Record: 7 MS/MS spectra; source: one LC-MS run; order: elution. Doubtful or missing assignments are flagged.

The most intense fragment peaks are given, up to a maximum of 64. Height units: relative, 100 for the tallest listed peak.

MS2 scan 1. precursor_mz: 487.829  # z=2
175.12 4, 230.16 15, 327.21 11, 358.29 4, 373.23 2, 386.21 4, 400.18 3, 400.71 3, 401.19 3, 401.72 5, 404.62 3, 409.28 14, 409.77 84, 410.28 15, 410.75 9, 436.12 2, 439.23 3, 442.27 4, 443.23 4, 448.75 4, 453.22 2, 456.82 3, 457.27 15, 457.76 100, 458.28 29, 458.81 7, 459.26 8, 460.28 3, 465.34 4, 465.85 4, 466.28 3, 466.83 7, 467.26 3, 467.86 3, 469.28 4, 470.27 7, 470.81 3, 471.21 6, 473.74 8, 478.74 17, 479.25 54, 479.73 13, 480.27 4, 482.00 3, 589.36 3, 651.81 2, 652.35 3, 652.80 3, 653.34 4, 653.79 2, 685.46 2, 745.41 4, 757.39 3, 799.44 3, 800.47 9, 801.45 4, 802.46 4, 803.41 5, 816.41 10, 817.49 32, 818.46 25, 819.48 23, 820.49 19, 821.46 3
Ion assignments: none made
Top candidate: unidentified

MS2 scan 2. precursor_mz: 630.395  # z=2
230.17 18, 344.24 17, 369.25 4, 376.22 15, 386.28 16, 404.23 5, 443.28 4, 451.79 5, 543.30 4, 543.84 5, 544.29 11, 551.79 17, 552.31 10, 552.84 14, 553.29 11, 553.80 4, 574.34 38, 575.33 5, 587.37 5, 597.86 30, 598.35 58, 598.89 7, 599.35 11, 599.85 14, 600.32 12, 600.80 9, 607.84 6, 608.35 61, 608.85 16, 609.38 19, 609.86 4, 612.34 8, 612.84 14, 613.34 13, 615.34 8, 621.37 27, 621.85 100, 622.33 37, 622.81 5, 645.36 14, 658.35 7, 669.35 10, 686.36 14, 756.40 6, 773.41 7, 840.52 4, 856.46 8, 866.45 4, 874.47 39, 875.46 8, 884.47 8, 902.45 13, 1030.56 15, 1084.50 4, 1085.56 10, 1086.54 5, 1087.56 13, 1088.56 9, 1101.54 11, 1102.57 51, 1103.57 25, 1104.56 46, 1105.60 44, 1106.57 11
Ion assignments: 376.22 y1 | 386.28 b1 | 574.34 y3 | 575.33 y3 iso1 | 587.37 a3 | 598.35 b3-NH3 | 615.34 b3 | 621.37 prec-H2O++ | 622.33 prec-NH3++ | 645.36 y4 | 658.35 a4 | 669.35 b4-NH3 | 686.36 b4 | 756.40 y5-NH3 | 773.41 y5 | 866.45 b6-H2O | 874.47 y6 | 875.46 y6 iso1 | 884.47 b6
Top candidate: (+229.16)-RTQAPTK(+229.16) - confident
PTMs: a TMT 6/10/11-plex tag on the N-terminus and a TMT 6/10/11-plex tag on K7
Species: Homo sapiens
Stretches of unproven order: P5-T6

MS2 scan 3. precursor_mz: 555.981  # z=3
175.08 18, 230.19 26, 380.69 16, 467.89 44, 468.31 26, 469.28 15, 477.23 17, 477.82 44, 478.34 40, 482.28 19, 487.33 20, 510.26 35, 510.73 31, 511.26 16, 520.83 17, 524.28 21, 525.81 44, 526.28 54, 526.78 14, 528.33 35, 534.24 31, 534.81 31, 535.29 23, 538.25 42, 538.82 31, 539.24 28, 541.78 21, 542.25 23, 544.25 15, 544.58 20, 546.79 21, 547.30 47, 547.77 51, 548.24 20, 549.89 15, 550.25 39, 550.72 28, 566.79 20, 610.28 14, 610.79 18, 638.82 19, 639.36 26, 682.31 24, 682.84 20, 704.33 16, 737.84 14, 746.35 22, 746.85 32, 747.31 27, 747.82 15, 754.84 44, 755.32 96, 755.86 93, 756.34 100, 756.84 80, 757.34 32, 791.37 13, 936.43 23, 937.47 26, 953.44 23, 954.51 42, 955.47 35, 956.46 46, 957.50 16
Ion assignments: 175.08 y1 | 510.26 b6++ | 534.24 y5 | 550.25 prec-H2O+++ | 566.79 b7++ | 610.79 b8++ | 639.36 b9++ | 682.31 b10++ | 704.33 y7 | 746.85 b11++ | 791.37 y8
Top candidate: (+229.16)-K(+229.16)NSSSGISGSQR - fairly confident
PTMs: a TMT 6/10/11-plex tag on the N-terminus and a TMT 6/10/11-plex tag on K1
Species: Homo sapiens
Stretches of unproven order: K1-S4

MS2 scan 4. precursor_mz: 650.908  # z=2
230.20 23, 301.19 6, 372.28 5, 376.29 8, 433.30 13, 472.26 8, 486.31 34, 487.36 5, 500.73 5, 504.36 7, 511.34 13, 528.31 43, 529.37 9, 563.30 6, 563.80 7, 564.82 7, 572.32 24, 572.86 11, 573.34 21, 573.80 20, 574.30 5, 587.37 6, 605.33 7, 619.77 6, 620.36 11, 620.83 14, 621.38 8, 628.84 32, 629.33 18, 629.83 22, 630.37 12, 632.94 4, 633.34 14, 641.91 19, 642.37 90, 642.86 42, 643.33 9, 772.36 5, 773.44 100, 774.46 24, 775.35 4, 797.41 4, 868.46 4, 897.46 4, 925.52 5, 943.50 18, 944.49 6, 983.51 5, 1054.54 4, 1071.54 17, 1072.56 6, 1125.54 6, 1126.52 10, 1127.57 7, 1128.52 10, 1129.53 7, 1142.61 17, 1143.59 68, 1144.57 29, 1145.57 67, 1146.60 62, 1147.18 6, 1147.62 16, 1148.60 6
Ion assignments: 301.19 b1 | 372.28 b2 | 376.29 y1 | 433.30 y2 | 486.31 y3-H2O | 504.36 y3 | 511.34 b3-NH3 | 528.31 b3 | 529.37 b3 iso1 | 587.37 y4-H2O | 605.33 y4 | 642.37 prec-H2O++ | 642.86 prec-NH3++ | 773.44 y6 | 774.46 y6 iso1 | 797.41 b6 | 868.46 b7 | 897.46 a8 | 925.52 b8 | 983.51 y8-NH3
Top candidate: (+229.16)-AARPATAGK(+229.16) - fairly confident
PTMs: a TMT 6/10/11-plex tag on the N-terminus and a TMT 6/10/11-plex tag on K9
Species: Homo sapiens
Stretches of unproven order: P4-A5

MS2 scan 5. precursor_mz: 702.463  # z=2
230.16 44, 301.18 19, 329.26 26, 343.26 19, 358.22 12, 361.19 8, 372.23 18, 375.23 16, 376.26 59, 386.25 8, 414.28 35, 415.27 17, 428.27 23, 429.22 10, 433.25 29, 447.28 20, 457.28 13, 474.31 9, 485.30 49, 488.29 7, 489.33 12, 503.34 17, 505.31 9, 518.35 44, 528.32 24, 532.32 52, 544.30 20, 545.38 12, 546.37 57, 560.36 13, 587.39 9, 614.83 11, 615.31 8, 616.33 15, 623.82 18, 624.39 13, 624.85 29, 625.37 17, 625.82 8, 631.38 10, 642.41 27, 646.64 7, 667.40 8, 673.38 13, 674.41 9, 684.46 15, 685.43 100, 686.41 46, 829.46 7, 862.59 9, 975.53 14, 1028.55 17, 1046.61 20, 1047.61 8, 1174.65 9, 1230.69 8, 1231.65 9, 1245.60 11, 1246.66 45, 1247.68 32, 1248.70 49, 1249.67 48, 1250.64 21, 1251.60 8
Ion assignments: 301.18 b1 | 358.22 y1-H2O | 372.23 b2 | 376.26 y1 | 505.31 y2 | 862.59 y3 | 975.53 y4 | 1028.55 b6
Top candidate: (+229.16)-AAGLK(+229.16)EK(+229.16) - fairly confident
PTMs: a TMT 6/10/11-plex tag on the N-terminus, a TMT 6/10/11-plex tag on K5 and a TMT 6/10/11-plex tag on K7
Species: Homo sapiens
Stretches of unproven order: none

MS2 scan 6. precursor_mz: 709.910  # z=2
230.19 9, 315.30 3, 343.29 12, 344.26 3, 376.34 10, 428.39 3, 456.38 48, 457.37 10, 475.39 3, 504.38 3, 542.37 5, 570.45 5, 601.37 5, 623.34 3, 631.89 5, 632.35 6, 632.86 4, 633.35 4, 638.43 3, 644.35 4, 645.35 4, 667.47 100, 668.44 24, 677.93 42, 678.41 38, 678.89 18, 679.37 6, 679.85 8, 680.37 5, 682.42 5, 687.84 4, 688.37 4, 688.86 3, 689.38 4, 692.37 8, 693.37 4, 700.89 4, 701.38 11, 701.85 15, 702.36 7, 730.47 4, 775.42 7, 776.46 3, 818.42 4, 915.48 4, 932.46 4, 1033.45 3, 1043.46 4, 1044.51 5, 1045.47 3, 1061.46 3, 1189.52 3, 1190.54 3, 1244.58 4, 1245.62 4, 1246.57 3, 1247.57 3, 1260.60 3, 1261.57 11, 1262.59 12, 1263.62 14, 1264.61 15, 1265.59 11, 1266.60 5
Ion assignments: none made
Top candidate: unidentified

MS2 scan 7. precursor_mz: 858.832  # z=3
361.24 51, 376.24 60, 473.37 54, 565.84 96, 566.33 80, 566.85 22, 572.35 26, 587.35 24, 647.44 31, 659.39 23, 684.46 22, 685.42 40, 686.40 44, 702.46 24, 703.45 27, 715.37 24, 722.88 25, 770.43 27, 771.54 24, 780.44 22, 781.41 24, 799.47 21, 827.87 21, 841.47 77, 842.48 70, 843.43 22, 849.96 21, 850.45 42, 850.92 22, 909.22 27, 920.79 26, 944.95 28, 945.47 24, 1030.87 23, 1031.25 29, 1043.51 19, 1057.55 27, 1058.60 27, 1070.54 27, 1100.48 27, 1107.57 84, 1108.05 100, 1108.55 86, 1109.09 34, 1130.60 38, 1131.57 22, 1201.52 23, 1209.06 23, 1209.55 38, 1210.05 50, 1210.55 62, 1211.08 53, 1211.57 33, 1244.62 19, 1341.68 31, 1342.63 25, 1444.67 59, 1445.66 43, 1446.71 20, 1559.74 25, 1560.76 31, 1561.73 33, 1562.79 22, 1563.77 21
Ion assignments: 361.24 y3 | 565.84 y8++ | 587.35 b1 | 686.40 y6 | 702.46 y11++ | 715.37 b2 | 722.88 b10++ | 944.95 b12++ | 1043.51 y7 or b5 | 1108.05 b15++ | 1130.60 y8 | 1131.57 y8 iso1 | 1444.67 b10 | 1445.66 b10 iso1
Top candidate: (+229.16)-K(+229.16)QQSIAGSADSK(+229.16)PIDVSR - fairly confident
PTMs: a TMT 6/10/11-plex tag on the N-terminus, a TMT 6/10/11-plex tag on K1 and a TMT 6/10/11-plex tag on K12
Species: Homo sapiens
Stretches of unproven order: Q3-G7, S8-D10, S11-K12, P13-D15, V16-R18

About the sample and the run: The study covers Homo sapiens and Bos taurus. Protease: trypsin. Recorded with CID fragmentation (instrument: Orbitrap Fusion Lumos). Low-resolution MS/MS; allow 0.5 m/z on fragment masses.